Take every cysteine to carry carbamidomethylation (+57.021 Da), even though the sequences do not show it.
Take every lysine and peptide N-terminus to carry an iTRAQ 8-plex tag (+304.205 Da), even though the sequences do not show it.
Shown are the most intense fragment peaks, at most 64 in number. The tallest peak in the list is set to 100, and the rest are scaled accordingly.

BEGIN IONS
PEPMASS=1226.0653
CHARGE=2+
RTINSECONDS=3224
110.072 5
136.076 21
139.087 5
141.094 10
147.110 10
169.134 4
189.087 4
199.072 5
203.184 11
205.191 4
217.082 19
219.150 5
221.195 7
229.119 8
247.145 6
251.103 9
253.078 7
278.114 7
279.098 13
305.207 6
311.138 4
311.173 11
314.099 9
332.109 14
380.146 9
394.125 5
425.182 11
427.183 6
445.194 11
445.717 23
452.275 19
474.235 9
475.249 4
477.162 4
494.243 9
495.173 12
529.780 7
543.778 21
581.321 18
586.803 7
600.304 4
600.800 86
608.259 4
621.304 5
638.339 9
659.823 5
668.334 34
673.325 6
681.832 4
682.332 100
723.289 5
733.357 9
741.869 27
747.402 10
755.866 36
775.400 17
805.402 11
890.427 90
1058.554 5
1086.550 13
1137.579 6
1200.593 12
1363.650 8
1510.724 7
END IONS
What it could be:
* FEGHDPVNYFVLDTDYDT, 0.99
Formula: C105[13C]7H155N24[15N]O37
Calculated mass: 2450.1221 Da
Matched intensity: 62%
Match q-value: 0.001
Organism: Penaeus vannamei
Order not shown by the fragments: P6-V7, L12-T18
Assignments: [(682.332, "b(9)++"), (890.427, "b(5)"), (755.866, "b(10)++"), (136.076, "immonium Y"), (217.082, "y(2)-H2O"), (452.275, "b(1)"), (581.321, "b(2)"), (775.400, "b(4)"), (332.109, "internal-DTD"), (1086.550, "b(7)"), (279.098, "internal-DY"), (1200.593, "b(8)"), (495.173, "y(4)-H2O"), (425.182, "internal-NYF"), (805.402, "b(11)++"), (445.194, "internal-LDTD"), (311.173, "internal-PVN"), (747.402, "a(4)"), (251.103, "internal-DY-CO"), (314.099, "internal-DTD-H2O"), (380.146, "y(3)-H2O"), (638.339, "b(3)"), (474.235, "internal-PVNY"), (229.119, "internal-LD"), (1363.650, "b(9)"), (278.114, "internal-NY"), (1510.724, "b(10)"), (247.145, "internal-FV"), (673.325, "b(9)-H2O++"), (1058.554, "a(7)"), (219.150, "internal-FV-CO"), (621.304, "internal-PVNYF"), (394.125, "internal-DYD"), (110.072, "immonium H"), (311.138, "internal-YF")]

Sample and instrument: Source species: Penaeus vannamei. Experimental condition: material: hepatopancreas; treatment: white spot syndrome virus infection; time: 12 h post infection. Protease used: trypsin. Mass spectrometer: Q Exactive HF.